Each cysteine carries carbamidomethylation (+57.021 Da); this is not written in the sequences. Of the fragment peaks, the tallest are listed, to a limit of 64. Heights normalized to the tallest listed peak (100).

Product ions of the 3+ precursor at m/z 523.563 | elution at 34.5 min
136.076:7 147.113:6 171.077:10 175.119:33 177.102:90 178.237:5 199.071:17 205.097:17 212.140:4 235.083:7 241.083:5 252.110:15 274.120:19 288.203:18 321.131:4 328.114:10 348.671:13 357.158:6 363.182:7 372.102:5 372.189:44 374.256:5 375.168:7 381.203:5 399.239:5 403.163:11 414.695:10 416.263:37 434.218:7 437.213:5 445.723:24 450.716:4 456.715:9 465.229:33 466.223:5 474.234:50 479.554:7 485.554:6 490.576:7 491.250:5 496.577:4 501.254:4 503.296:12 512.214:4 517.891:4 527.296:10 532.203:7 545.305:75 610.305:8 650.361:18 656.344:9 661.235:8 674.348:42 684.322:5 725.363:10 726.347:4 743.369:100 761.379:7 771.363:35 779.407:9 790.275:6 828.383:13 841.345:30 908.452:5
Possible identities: {"NHS(+79.97)LEEEFERAK": "fairly high"}
Mods: phosphorylation on S3; Elemental formula: C63H98N19O26P; Bonds covered: 7 of 11; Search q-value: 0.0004; Source protein: PEX5-related protein (Pex5l, Q8C437); Position in protein: 200-211
Assignments:
147.11,y1
235.08,b2-NH3
252.11,b2
321.13,b3-H3PO4
374.26,y3
381.20,y6-H2O^2
434.22,b4-H3PO4
445.72,y7-H2O^2
503.30,y4
517.89,precursor-NH3^3
610.31,y10-H3PO4^2
650.36,y5
661.24,b5
779.41,y6
790.28,b6
908.45,y7

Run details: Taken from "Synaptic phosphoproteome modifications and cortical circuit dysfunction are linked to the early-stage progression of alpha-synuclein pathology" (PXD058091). Source organism: Mus musculus. The digest was prepared with trypsin. Setup: Orbitrap Fusion Lumos, HCD.